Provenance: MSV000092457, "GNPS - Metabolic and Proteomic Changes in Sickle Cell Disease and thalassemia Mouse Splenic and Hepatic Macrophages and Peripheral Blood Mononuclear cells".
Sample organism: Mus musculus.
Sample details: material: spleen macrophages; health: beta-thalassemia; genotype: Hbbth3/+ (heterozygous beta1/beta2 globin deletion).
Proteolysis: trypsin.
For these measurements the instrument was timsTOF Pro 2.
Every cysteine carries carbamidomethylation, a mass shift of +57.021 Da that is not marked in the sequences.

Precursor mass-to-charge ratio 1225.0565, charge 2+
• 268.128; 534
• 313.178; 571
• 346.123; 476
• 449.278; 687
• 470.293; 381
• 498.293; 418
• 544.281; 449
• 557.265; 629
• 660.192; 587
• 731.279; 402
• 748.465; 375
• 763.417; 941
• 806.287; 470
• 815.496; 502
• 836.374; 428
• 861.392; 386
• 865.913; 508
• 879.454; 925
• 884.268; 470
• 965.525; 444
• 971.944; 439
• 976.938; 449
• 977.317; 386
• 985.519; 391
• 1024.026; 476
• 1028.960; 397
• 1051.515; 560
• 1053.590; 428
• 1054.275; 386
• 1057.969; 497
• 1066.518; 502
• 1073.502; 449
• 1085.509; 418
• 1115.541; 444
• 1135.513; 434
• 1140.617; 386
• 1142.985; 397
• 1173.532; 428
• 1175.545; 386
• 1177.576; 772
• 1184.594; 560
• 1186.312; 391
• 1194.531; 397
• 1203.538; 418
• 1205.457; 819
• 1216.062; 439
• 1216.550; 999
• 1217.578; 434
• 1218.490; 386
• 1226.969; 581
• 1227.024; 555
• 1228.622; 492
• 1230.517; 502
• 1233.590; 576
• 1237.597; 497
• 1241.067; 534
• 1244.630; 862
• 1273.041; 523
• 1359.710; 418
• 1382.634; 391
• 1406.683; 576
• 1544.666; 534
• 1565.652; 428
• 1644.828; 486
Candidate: TEDSEQDGDLDGPVIDESVLSTK
Estimated probability: 90%
Close rivals: none
Mods: none | Chemical formula: C100H161N25O46 | Theoretical neutral mass: 2448.1028 Da | Error: -1.8 ppm | Bond coverage: 6 of 22 | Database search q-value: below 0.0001 | Protein's organism: Mus musculus | Stretches of unproven order: T1-D3, S4-D7, G8-D9, G12-D16, E17-K23
What each peak is: precursor-17^2 1216.550, y7 763.417, b11 1205.457, y16 1644.828, b3 346.123, precursor-18^2 1216.062, y13 1359.710, b9 977.317